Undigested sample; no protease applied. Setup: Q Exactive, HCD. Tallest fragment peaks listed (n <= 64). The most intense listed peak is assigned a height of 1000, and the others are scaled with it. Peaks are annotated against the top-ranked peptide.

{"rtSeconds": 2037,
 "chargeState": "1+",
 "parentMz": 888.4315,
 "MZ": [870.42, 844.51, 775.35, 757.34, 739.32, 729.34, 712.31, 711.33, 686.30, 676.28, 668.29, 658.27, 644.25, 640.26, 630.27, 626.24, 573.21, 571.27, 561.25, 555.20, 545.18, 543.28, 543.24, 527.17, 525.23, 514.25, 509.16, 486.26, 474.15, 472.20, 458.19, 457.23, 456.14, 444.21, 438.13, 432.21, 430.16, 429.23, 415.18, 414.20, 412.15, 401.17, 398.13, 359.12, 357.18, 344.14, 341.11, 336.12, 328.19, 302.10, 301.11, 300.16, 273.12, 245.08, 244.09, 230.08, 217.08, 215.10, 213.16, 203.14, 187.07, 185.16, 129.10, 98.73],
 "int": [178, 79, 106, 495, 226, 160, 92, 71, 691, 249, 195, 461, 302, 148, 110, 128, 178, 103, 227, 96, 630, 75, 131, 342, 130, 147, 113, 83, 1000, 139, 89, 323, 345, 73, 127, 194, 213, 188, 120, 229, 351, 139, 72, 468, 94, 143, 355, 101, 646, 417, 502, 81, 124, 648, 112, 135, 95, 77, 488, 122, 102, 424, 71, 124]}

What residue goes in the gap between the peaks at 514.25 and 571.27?
The residue mass of glycine (G) is 57.02, which matches the gap of 57.02.

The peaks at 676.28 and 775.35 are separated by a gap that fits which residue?
A gap of 99.07 fits valine (V), residue mass 99.07.

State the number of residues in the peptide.
A total of 9 residues.

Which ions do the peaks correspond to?
185.16 a2+ | 203.14 y2+ | 213.16 b2+ | 230.08 int GGD | 244.09 int EGG | 300.16 y3-H2O+ | 301.11 int GGDA | 302.10 int DEG | 328.19 b3+ | 344.14 int VDE | 357.18 y4-H2O+ | 359.12 int DEGG | 401.17 int VDEG | 414.20 y5-H2O+ | 429.23 a4+ | 432.21 y5+ | 457.23 b4+ | 486.26 a5+ | 514.25 b5+ | 543.24 y6-H2O+ | 543.28 a6+ | 561.25 y6+ | 571.27 b6+ | 658.27 y7-H2O+ | 668.29 b7-H2O+ | 676.28 y7+ | 686.30 b7+ | 729.34 a8+ | 739.32 b8-H2O+ | 757.34 b8+ | 775.35 y8+ | 870.42 precursor-H2O+

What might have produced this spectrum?
  IVDEGGDAL [very high, 99%]